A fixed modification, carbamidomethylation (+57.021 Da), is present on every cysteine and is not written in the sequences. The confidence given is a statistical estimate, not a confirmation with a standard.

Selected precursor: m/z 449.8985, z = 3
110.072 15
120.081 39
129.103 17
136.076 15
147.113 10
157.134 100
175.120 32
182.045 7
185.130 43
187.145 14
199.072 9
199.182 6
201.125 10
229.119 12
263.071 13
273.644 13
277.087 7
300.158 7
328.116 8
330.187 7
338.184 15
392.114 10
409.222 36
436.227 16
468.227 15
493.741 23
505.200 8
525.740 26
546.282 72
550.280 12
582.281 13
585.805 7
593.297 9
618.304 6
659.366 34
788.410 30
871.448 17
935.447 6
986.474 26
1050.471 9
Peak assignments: 110.072 (H immonium), 136.076 (Y immonium), 157.134 (a2+), 175.120 (y1+), 185.130 (b2+), 201.125 (internal-LD-CO), 229.119 (internal-LD), 263.071 (internal-DM[Oxidation]), 273.644 (y4++), 277.087 (internal-M[Oxidation]E), 300.158 (internal-ALD), 330.187 (y5++), 338.184 (y2+), 392.114 (internal-DM[Oxidation]E), 409.222 (y3+), 436.227 (y7-CH4SO++), 468.227 (y7++), 493.741 (y8-CH4SO++), 505.200 (internal-LDM[Oxidation]E), 525.740 (y8++), 546.282 (y4+), 550.280 (y9-CH4SO++), 582.281 (y9++), 659.366 (y5+), 788.410 (y6+), 871.448 (y7-CH4SO+), 935.447 (y7+), 986.474 (y8-CH4SO+), 1050.471 (y8+)
Peptide: LALDM[Oxidation]EIHAYR
Conf.: high
Modified residues: oxidation on M5
Chemical formula: C59H94N16O18S
Monoisotopic mass: 1346.6653 Da
Mass error: +6.2 ppm
Bond coverage: 9 of 10
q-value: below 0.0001
Protein match: Prelamin-A/C (LMNA, P02545)
Protein's organism: Homo sapiens

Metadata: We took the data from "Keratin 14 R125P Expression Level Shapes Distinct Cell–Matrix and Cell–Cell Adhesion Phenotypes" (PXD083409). Organism of origin: Homo sapiens. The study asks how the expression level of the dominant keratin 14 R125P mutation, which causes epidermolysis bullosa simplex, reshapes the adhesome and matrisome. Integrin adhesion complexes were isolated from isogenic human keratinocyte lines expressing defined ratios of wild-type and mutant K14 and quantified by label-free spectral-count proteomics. Sample details: material: integrin adhesion complexes from keratinocytes; time: 72 h culture; extract: DTBP-crosslinked integrin adhesion complex isolation, in-gel trypsin digestion. The proteins had been digested by trypsin. Run on Q Exactive HF.